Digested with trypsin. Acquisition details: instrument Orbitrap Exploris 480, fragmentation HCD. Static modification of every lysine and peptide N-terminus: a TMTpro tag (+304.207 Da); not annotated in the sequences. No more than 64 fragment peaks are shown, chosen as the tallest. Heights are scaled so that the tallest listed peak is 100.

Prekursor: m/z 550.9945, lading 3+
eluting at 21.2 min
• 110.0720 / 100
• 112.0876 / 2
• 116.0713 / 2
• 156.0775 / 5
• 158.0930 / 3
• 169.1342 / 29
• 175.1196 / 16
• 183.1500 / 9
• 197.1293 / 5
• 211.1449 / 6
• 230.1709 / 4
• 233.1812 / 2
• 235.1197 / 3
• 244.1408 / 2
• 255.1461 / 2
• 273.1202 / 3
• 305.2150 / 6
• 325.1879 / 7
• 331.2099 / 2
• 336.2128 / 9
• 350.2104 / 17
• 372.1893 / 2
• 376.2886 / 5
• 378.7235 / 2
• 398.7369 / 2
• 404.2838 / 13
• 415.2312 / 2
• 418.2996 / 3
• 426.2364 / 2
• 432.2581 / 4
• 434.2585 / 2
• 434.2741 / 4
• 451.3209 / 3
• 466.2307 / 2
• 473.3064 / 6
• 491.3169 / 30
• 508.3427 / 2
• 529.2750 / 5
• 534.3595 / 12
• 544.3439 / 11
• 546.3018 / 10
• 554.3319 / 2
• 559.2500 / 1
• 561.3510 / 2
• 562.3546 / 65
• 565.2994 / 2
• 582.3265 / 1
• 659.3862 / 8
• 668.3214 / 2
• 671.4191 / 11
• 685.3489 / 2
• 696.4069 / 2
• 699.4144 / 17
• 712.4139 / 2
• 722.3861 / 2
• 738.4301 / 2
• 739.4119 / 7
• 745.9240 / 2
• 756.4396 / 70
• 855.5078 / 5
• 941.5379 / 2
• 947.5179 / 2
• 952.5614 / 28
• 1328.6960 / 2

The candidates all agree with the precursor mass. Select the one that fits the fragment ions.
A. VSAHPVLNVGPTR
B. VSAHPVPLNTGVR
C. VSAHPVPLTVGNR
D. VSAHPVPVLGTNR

B

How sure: 99%
Fragment ions: H immonium = 110.0720 | R-NH3 immonium = 112.0876 | y1-NH3 = 158.0930 | int. PV-CO = 169.1342 | y1 = 175.1196 | int. PL-CO = 183.1500 | int. PV = 197.1293 | int. PL = 211.1449 | int. HP = 235.1197 | int. NTG = 273.1202 | cleaved tag = 305.2150 | int. PLN = 325.1879 | y3 = 331.2099 | b4^2+ = 350.2104 | int. NTGV = 372.1893 | a1 = 376.2886 | y7^2+ = 378.7235 | b5^2+ = 398.7369 | b1 = 404.2838 | y4-NH3 = 415.2312 | int. PLNT = 426.2364 | y4 = 432.2581 | b2-H2O = 473.3064 | b2 = 491.3169 | y5-NH3 = 529.2750 | a3 = 534.3595 | b3-H2O = 544.3439 | y5 = 546.3018 | b3 = 562.3546 | int. PLNTGV = 582.3265 | y6 = 659.3862 | a4 = 671.4191 | b4 = 699.4144 | y7-H2O = 738.4301 | y7-NH3 = 739.4119 | y7 = 756.4396 | y8 = 855.5078 | y9 = 952.5614